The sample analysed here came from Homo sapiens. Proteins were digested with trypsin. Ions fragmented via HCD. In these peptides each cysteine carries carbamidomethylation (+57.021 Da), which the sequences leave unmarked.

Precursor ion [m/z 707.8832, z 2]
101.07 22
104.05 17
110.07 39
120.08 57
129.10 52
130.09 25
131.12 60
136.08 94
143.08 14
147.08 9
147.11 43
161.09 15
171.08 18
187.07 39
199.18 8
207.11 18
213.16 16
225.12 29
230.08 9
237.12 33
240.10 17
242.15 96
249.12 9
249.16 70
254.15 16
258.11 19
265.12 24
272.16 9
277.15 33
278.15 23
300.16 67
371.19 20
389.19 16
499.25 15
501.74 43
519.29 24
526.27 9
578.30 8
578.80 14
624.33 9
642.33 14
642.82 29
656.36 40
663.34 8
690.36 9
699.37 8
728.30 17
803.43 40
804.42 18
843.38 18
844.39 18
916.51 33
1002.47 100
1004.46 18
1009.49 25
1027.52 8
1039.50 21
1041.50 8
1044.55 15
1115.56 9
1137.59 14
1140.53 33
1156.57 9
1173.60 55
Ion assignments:
| m/z | ion |
|---|---|
| 147.11 | y1 +K |
| 278.15 | y2 +M |
| 519.29 | y4 +LQ |
| 656.36 | y5 +H |
| 803.43 | y6 +F |
| 916.51 | y7 +I |
| 1044.55 | y8 +Q |
| 1173.60 | y9 +E |
| 242.15 | b2 +LQ |
| 371.19 | b3 +E |
| 499.25 | b4 +Q |
| 1137.59 | b9 |
| 129.10 | y1-H2O |
| 130.09 | y1-NH3 |
| 389.19 | y3-NH3 |
| 1027.52 | y8-NH3 |
| 1156.57 | y9-NH3 |
| 578.30 | y9-H2O++ |
| 578.80 | y9-NH3++ |
| 642.33 | y10-H2O++ |
| 642.82 | y10-NH3++ |
| 225.12 | b2-NH3 |
| 699.37 | parent-NH3++ |
| 526.27 | int. QIFH |
| 101.07 | imm. Q |
| 104.05 | imm. M |
| 110.07 | imm. H |
| 120.08 | imm. F |
Candidate sequences: {"LQEQIFHLQMK": "99%"}
Mods: none
Molecular formula: C64H103N17O17S
Precursor mass error: +5.6 ppm
Explained intensity: 45%
Source protein: E3 ubiquitin-protein ligase Jade-2 (JADE2, Q9NQC1)
Protein's organism: Homo sapiens
Neutral mass: 1413.752 Da
Order taken from the database: L1-Q2, L8-Q9